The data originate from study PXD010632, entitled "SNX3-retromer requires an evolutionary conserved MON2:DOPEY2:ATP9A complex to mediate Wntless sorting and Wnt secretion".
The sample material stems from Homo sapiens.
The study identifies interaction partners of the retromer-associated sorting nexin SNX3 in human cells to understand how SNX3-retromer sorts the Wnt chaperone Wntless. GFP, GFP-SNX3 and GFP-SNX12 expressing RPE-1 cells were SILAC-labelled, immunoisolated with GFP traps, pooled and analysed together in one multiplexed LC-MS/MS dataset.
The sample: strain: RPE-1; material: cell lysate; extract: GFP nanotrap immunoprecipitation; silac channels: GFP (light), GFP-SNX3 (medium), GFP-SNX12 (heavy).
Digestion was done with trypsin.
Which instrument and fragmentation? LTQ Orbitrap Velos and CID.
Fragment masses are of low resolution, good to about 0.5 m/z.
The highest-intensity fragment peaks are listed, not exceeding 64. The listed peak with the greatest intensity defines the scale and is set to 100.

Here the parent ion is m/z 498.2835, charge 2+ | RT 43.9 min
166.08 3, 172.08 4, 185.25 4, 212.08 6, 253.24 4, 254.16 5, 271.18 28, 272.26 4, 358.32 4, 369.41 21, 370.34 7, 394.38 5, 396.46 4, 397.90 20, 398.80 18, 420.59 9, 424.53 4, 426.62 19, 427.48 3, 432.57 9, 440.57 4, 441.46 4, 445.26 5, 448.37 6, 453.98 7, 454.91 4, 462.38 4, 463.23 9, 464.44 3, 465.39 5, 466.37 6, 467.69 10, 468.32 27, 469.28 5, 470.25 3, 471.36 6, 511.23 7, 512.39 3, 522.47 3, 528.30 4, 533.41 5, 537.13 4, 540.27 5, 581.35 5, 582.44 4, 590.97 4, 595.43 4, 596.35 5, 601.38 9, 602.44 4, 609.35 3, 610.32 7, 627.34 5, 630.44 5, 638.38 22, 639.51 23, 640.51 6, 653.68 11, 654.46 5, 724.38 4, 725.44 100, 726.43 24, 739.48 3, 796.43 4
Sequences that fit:
1. NGVSGLVTSR[Label:13C(6)] (99%)
PTMs: a heavy SILAC label on R10
Precursor mass error: +2.2 ppm
Intensity explained: 49%
Backbone bonds with an ion: 6 of 9
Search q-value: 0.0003
From protein: Ephrin type-A receptor 2 (EPHA2, P29317)
Taxon: Homo sapiens
Observed mass: 994.552 Da
Order taken from the database: N1-G2, T8-R10
Interpreted peaks:
y3	369.41
y4	468.32
y5	581.35
y6	638.38
y7	725.44
b2	172.08
b3	271.18
b4	358.32
b6	528.30
b7	627.34
b3-H2O	253.24
b3-NH3	254.16
b6-NH3	511.23
b7-H2O	609.35
b7-NH3	610.32
y3 13C	370.34
y4 13C	469.28
y7 13C	726.43